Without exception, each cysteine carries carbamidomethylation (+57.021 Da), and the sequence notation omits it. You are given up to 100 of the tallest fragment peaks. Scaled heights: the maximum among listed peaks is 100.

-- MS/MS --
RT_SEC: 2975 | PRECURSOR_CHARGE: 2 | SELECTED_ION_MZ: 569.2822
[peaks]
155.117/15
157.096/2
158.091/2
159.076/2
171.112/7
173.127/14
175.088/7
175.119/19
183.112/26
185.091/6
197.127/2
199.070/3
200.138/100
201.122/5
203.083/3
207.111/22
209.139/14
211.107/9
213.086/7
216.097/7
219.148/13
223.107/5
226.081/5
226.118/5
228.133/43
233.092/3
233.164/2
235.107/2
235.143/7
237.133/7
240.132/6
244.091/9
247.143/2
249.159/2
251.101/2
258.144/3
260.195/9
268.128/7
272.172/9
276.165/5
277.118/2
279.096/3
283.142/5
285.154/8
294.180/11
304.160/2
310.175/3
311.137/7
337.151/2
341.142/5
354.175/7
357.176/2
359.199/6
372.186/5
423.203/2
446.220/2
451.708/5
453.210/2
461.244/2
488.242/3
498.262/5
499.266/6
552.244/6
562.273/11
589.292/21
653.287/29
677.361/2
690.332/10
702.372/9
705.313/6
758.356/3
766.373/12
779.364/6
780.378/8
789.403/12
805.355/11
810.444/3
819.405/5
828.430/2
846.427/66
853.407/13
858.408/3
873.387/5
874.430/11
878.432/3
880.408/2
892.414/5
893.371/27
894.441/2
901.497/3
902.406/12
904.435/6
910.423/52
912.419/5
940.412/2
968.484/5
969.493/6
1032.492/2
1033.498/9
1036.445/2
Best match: none found
Precursor neutral mass: 1136.550 Da

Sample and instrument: Digestion: trypsin. Instrument | Q Exactive.